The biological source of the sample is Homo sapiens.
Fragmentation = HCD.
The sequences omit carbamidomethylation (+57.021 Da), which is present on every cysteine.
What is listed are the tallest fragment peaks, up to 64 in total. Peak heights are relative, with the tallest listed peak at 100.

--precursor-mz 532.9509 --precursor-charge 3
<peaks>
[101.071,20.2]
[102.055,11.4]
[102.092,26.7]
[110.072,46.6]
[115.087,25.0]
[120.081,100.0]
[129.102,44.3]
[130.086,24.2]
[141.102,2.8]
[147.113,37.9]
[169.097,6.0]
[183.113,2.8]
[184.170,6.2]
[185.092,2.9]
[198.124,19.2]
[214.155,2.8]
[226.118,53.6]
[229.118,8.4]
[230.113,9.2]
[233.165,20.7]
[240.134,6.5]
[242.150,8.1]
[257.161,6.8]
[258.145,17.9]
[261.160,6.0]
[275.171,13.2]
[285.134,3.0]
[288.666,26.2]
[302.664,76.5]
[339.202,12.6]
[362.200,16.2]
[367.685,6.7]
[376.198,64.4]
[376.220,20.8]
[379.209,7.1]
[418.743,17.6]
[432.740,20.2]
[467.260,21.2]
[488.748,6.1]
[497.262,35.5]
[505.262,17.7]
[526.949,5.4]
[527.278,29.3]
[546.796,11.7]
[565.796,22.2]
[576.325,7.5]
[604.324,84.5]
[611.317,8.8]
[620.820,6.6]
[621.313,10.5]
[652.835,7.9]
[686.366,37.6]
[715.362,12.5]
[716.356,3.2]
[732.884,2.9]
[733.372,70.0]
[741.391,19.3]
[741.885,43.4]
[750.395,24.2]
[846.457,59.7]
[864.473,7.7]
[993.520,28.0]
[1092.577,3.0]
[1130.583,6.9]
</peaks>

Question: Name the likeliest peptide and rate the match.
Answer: PQLQHFIEVETQK, probability 0.99

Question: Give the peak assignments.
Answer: y1 = 147.11 | y2 = 275.17 | y3 = 376.22 | y4 = 505.26 | y6 = 733.37 | y7 = 846.46 | y9 = 1130.58 | y9^2 = 565.80 | y11^2 = 686.37 | y12^2 = 750.40 | b2 = 226.12 | b3 = 339.20 | b4 = 467.26 | b5 = 604.32 | b5^2 = 302.66 | b6^2 = 376.20 | b7 = 864.47 | b7^2 = 432.74 | b8 = 993.52 | b8^2 = 497.26 | b9 = 1092.58 | b9^2 = 546.80 | b10^2 = 611.32 | y1-H2O = 129.10 | y1-NH3 = 130.09 | y2-H2O = 257.16 | y2-NH3 = 258.15 | y6-H2O = 715.36 | y10-H2O^2 = 620.82 | y10-NH3^2 = 621.31 | y12-H2O^2 = 741.39 | y12-NH3^2 = 741.89 | b6-NH3^2 = 367.69 | b8-NH3^2 = 488.75 | b11-H2O^2 = 652.84 | a2 = 198.12 | a5 = 576.33 | precursor-H2O^3 = 526.95 | precursor-NH3^3 = 527.28 | QL-CO internal = 214.16 | EV internal = 229.12 | TQ internal = 230.11 | FI-CO internal = 233.17 | QL internal = 242.15 | FI internal = 261.16 | HF internal = 285.13 | LQH internal = 379.21 | Imm-Q = 101.07 | Imm-E = 102.06 | Imm-H = 110.07 | Imm-F = 120.08

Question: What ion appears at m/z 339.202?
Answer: The identity of the m/z 339.202 peak is b3: the first 3 residues (PQL), charge 1+.

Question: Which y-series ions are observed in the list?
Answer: y1, y2, y3, y4, y6, y7, y9, y11 and y12.

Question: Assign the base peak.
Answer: m/z 120.081 corresponds to Imm-F, i.e. the immonium ion of phenylalanine.